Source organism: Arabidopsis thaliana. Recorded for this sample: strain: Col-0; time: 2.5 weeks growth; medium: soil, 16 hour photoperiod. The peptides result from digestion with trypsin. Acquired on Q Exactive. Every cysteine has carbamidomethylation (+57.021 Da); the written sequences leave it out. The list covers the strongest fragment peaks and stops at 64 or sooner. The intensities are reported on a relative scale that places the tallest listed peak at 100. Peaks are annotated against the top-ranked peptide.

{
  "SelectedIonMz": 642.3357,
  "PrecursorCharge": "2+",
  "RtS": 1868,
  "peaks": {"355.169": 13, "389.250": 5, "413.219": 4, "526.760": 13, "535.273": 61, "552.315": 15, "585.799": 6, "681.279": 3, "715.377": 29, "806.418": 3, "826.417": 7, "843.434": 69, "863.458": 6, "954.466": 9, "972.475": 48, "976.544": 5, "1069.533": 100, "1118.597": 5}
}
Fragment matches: 389.250 y3, 413.219 y6-H2O++, 526.760 y8-NH3++, 535.273 y8++, 552.315 y4, 585.799 y9++, 715.377 y5, 826.417 y6-NH3, 843.434 y6, 954.466 y7-H2O, 972.475 y7, 1069.533 y8
Top hit: LTPEQYYITR
Certainty: 0.99
Other possibilities: none found
Molecular formula: C59H90N14O18
Calculated monoisotopic mass: 1282.6558 Da
Explained intensity: 91%
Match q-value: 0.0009
Order not fixed by the main ion series: I8-R10